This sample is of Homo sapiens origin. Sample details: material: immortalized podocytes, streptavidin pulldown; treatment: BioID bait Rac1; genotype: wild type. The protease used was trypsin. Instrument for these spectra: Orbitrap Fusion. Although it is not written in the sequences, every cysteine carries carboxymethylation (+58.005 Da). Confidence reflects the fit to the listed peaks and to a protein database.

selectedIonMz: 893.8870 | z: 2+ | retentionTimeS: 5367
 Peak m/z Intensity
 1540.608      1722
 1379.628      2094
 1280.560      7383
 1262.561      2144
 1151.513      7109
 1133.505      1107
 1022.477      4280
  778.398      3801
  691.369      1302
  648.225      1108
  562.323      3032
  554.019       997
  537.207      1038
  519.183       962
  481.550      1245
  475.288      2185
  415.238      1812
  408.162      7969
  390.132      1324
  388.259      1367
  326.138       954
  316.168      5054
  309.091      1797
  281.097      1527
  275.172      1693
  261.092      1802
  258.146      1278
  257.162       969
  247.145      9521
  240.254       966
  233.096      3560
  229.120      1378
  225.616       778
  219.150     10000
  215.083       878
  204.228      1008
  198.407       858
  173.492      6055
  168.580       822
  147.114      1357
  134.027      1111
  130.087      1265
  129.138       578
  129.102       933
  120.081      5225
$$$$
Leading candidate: VFCVEEEDSESSLQK
Estimated probability: 0.99
Chemical formula: C74H115N17O32S
Precursor error: -1.1 ppm
Matched intensity: 78%
Taxon: Homo sapiens
Precursor neutral mass: 1785.759 Da
Ions assigned: 219.150 is a2; 247.145 is b2; 408.162 is b3; 1280.560 is y11; 1151.513 is y10; 120.081 is imm F; 1022.477 is y9; 778.398 is y7; 233.096 is internal-CV-CO; 562.323 is y5; 475.288 is y4; 1262.561 is y11-H2O; 1379.628 is y12; 261.092 is internal-CV; 309.091 is internal-FC; 275.172 is y2; 281.097 is internal-FC-CO; 229.120 is internal-VE; 388.259 is y3; 147.114 is y1; 390.132 is internal-CVE; 691.369 is y6; 258.146 is y2-NH3; 130.087 is y1-NH3; 1133.505 is y10-H2O; 537.207 is internal-FCVE; 257.162 is y2-H2O; 519.183 is internal-CVEE; 129.102 is y1-H2O